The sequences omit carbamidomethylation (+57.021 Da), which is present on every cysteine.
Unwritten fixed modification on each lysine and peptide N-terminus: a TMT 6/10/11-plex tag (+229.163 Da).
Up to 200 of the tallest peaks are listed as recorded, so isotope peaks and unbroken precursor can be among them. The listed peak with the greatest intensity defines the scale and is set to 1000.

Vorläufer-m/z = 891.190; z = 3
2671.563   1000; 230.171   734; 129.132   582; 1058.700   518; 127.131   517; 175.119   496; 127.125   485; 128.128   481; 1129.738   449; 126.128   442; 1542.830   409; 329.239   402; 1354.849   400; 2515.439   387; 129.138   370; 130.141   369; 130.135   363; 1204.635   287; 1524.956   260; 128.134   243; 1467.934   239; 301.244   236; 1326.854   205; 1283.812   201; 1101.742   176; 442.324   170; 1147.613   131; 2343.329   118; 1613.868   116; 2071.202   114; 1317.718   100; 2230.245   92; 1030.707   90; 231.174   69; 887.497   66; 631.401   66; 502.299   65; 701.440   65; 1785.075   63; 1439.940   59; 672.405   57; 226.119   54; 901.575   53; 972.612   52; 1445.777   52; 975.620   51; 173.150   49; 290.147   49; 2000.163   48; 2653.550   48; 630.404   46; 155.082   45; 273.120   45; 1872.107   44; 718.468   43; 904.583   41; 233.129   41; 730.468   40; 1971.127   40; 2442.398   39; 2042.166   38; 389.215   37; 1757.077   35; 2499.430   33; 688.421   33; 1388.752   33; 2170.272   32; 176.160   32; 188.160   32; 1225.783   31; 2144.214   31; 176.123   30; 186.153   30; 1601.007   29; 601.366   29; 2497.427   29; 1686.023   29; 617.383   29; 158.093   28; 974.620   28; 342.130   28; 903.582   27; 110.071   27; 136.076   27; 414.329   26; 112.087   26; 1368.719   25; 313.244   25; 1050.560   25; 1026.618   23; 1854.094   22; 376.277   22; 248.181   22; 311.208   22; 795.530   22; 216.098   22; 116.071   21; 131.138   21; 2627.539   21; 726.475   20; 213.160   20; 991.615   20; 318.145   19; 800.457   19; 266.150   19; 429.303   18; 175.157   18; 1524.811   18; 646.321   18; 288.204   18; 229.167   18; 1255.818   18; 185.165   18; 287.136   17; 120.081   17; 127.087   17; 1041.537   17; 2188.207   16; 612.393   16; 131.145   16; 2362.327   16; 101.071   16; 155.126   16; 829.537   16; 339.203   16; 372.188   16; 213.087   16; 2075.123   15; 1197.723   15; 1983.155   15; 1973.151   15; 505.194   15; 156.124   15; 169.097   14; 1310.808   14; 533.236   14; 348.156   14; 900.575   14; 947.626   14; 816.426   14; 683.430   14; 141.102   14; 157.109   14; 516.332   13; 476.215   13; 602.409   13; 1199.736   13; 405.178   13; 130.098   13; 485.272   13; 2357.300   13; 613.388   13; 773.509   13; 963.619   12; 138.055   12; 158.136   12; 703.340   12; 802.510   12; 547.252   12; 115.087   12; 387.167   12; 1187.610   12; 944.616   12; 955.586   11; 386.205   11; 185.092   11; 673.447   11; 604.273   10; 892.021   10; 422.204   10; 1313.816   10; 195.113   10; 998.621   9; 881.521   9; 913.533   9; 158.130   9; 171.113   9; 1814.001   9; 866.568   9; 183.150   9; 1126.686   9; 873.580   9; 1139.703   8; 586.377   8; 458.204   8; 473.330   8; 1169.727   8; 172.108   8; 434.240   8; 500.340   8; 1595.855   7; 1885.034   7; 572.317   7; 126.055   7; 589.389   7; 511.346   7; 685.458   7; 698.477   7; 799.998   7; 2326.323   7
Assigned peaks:
Q immonium	101.071
R-NH3 immonium	112.087
reporter ion	126.128
PG-CO internal	127.087
reporter ion	127.125
reporter ion	127.131
reporter ion	128.128
reporter ion	128.134
reporter ion	129.132
reporter ion	129.138
reporter ion	130.135
reporter ion	130.141
reporter ion	131.138
reporter ion	131.145
Y immonium	136.076
AP-CO internal	141.102
PG internal	155.082
y1-H2O	157.109
y1-NH3	158.093
AP internal	169.097
IG internal	171.113
y1	175.119
y1 isotope	176.123
VL-CO internal	185.165
y3^2	195.113
VL internal	213.160
SQ internal	216.098
APG internal	226.119
cleaved tag	230.171
cleaved tag isotope	231.174
y2-NH3	273.120
SQA internal	287.136
y2	290.147
a1	301.244
GPY internal	318.145
b1	329.239
PGAI internal	339.203
PYS internal	348.156
y3-NH3	372.188
SQAV internal	386.205
y3	389.215
GPYS internal	405.178
a2	414.329
AK internal	429.303
b2	442.324
PYSQ internal	476.215
y4-NH3	485.272
AKA internal	500.340
y4	502.299
b3-H2O	511.346
PYSQA internal	547.252
y5	601.366
a4	602.409
b4-H2O	612.393
STAK internal	617.383
b4	630.404
PYSQAV internal	646.321
y6	672.405
a5	673.447
b5-H2O	683.430
b5	701.440
y7	800.457
y8	887.497
a6	1030.707
y9	1050.560
b6	1058.700
a7	1101.742
b7	1129.738
y10	1147.613
y11-NH3	1187.610
y11	1204.635
a9	1255.818
b9	1283.812
y12	1317.718
a10	1326.854
b10	1354.849
y13	1388.752
a11	1439.940
y14	1445.777
b11	1467.934
y15-H2O	1524.811
b12	1524.956
y15	1542.830
y16-H2O	1595.855
y16	1613.868
a14	1757.077
b14	1785.075
b15-H2O	1854.094
b15	1872.107
y17	1971.127
b16	2000.163
y18	2042.166
b17	2071.202
b18	2170.272
y20	2230.245
y21	2343.329
b21	2497.427
precursor	2671.563
Top hit: VISTAKAPGAIGPYSQAVLVDR
Confidence in the match: secure, 99%
Chemical formula: C115[13C]8H205N29[15N]2O34
Explained intensity: 84%
Protein match: 2-iminobutanoate/2-iminopropanoate deaminase (RIDA, P52758)
Residues: 8-29
Organism: Homo sapiens
Residues the ladder does not order: S3-T4

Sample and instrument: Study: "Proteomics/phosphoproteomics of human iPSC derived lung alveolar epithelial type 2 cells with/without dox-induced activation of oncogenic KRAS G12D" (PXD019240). Sample source (organism): Homo sapiens. Digestion protease: trypsin. Measured on Q Exactive HF-X. Where isotope peaks gave a fragment's charge, it was converted to its singly charged m/z.